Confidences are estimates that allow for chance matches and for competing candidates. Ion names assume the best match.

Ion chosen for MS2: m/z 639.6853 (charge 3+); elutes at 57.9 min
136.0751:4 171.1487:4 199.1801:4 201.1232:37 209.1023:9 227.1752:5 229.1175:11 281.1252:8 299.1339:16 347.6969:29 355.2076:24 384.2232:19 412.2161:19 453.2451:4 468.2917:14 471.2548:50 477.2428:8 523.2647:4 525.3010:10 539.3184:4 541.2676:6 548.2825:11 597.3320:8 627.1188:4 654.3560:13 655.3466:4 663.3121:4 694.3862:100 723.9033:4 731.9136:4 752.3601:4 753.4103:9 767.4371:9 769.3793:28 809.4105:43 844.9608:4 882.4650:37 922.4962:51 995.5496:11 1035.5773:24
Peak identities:
355.2076 → y3 +HAK
468.2917 → y4 +L
597.3320 → y5 +E
694.3862 → y6 +P
347.6969 → y6^2
809.4105 → y7 +D
922.4962 → y8 +L
1035.5773 → y9 +L
723.9033 → y13^2
844.9608 → y14^2 +K[GG]
229.1175 → b2 +DL
471.2548 → b3 +K[GG]
769.3793 → b6 +PSN
882.4650 → b7 +I
995.5496 → b8 +L
453.2451 → b3-H2O
752.3601 → b6-NH3
201.1232 → a2
199.1801 → IL-CO internal
209.1023 → HA internal
227.1752 → IL internal
281.1252 → PSN-H2O internal
299.1339 → PSN internal
412.2161 → PSNI internal
477.2428 → PELH internal
525.3010 → PSNIL internal
541.2676 → K[GG]PSN internal
548.2825 → PELHA internal
Likeliest peptide: DLK[GG]PSNILLDPELHAK
Reliability: confident, 99%
Mods: a diglycine remnant of ubiquitin on K3 | Precursor mass error: -1.4 ppm | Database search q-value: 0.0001 | From protein: Receptor-interacting serine/threonine-protein kinase 3 (Ripk3, Q9QZL0) | Residues: 143-158 | Measured neutral mass: 1916.034 Da | Order not shown by the fragments: D1-L2, P4-N6, H14-K16

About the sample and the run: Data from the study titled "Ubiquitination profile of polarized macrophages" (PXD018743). The material is from Mus musculus. Experimental condition: material: macrophages; treatment: vehicle (PBS); extract: K-ε-GG ubiquitin remnant peptide enrichment. Digestion: trypsin. MS/MS on Q Exactive, fragmentation by HCD.